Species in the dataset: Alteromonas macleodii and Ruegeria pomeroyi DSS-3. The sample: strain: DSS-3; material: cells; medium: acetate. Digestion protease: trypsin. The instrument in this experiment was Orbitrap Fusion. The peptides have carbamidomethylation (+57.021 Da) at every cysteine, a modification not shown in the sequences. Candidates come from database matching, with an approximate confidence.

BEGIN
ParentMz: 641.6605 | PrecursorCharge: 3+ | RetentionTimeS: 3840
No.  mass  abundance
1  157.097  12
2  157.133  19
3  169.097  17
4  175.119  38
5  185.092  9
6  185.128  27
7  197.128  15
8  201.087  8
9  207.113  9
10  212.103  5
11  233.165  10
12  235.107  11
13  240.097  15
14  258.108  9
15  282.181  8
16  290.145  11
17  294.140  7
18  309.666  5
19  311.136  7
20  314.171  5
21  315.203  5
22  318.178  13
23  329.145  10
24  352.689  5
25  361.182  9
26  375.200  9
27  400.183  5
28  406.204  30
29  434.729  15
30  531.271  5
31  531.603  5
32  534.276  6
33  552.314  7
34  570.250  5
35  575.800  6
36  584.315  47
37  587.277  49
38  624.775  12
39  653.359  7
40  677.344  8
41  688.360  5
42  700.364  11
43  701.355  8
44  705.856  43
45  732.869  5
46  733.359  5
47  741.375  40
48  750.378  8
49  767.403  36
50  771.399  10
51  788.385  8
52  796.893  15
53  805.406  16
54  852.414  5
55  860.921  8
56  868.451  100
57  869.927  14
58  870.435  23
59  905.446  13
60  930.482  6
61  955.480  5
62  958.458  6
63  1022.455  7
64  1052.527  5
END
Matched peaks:
  584.32 y10++
  705.86 y13++
  741.38 y14++
  175.12 y1+
  185.13 b2+
  870.44 y16++ iso1
  157.13 a2+
  805.41 y15++
  796.89 y15-NH3++
  869.93 y16++
  905.45 y17++
  290.15 y2+
  329.15 internal AEQ
  677.34 y12++
  860.92 y16-H2O++
  311.14 internal AEQ-H2O
  575.80 y10-NH3++
  314.17 b3+
  732.87 y14-NH3++
  400.18 internal AEQA
Peptide call: IAEQAGADGITAHLREDR
Match confidence: fair, 65%
Also possible: LAEQAGADGITAHLREDR, speculative, 35%
Neutral mass: 1921.960 Da